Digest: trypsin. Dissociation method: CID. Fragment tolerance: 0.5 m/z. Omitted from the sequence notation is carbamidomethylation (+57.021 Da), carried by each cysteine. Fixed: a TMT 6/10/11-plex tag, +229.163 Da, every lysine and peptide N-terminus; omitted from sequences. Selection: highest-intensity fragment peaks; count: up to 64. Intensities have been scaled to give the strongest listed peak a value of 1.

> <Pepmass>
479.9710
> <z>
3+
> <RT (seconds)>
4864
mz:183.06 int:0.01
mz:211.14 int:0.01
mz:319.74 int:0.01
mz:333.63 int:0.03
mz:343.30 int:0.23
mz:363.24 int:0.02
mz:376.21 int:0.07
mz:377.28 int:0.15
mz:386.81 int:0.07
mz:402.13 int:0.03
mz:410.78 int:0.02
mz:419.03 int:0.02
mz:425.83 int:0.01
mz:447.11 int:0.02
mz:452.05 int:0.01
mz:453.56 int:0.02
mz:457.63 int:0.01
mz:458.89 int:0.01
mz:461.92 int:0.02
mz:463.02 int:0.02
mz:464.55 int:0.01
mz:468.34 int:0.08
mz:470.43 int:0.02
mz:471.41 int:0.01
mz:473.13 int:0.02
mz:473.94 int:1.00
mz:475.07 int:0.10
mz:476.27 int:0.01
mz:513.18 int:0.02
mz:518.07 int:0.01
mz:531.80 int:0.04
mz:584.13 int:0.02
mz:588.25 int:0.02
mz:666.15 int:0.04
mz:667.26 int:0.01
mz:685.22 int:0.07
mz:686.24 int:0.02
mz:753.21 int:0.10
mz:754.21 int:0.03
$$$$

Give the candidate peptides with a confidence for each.
#1 WLHSPLVK [0.98]

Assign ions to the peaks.
b3++ (333.63), y4++ (343.30), y1 (376.21), b4++ (377.28), y5++ (386.81), prec-H2O+++ (473.94), b7++ (531.80), b3 (666.15), b3 isotope (667.26), y4 (685.22), y4 isotope (686.24), b4 (753.21), b4 isotope (754.21)